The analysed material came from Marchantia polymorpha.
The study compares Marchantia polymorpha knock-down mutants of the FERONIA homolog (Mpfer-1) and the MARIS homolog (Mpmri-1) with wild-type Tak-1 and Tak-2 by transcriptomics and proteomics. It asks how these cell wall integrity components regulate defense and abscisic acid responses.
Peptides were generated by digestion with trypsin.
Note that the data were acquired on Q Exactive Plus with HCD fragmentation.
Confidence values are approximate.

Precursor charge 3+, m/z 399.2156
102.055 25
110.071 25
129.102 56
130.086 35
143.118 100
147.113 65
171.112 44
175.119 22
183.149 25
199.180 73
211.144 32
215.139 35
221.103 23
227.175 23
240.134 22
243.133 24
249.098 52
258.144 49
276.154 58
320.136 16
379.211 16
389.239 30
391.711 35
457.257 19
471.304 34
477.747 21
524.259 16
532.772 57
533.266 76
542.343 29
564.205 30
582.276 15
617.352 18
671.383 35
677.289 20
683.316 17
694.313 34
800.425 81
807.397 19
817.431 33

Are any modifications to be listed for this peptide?
No, none to report.

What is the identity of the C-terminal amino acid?
K, that is, lysine.

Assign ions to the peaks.
147.11 y1 +K, 276.15 y2 +E, 389.24 y3 +I, 617.35 y5 +DL, 817.43 y7 +AE, 477.75 y8 2+ +H, 379.21 b3 +IQH, 694.31 b6 +AED, 807.40 b7 +L, 129.10 y1-H2O, 130.09 y1-NH3, 258.14 y2-H2O, 532.77 y9-H2O 2+, 533.27 y9-NH3 2+, 677.29 b6-NH3, 102.06 imm E, 110.07 imm H

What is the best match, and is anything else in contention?
IQHAEDLIEK
Probability correct: 99%
Looks chimeric with: AVLIEEAPAKR [z=3] - 171.11 b2, 175.12 y1, 471.30 y4, 542.34 y5, 671.38 y6, 800.43 y7